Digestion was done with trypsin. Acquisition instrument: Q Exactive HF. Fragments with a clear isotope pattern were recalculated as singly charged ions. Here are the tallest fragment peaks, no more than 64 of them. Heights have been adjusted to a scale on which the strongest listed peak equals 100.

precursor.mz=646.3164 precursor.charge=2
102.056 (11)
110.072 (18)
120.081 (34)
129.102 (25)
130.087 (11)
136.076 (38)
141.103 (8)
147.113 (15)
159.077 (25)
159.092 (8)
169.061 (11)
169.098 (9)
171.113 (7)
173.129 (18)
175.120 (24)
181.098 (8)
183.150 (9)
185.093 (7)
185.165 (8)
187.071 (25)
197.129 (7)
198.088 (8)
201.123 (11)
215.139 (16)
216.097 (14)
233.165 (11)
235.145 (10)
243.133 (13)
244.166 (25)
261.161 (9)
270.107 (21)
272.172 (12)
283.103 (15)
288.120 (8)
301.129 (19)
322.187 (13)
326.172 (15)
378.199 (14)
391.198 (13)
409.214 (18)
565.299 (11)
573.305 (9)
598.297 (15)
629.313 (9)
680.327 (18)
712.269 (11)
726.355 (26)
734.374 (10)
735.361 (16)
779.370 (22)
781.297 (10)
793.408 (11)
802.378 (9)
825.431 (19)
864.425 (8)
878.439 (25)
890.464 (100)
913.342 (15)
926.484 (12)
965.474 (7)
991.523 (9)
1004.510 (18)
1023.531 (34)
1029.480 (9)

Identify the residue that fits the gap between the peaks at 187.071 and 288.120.
The observed gap, 101.049, agrees with the residue mass of threonine (T), 101.048.

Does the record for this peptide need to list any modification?
Negative.

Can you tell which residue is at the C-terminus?
Lysine, symbol K.

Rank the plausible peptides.
DATNPLDYSAPK
Confidence: 90%
Other possibilities: -

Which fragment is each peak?
147.113 y1, 244.166 y2, 565.299 y5, 680.327 y6, 793.408 y7, 890.464 y8, 1004.510 y9, 187.071 b2, 288.120 b3, 129.102 y1-H2O, 130.087 y1-NH3, 169.061 b2-H2O, 270.107 b3-H2O, 159.077 a2, 326.172 internal PLD, 136.076 immonium Y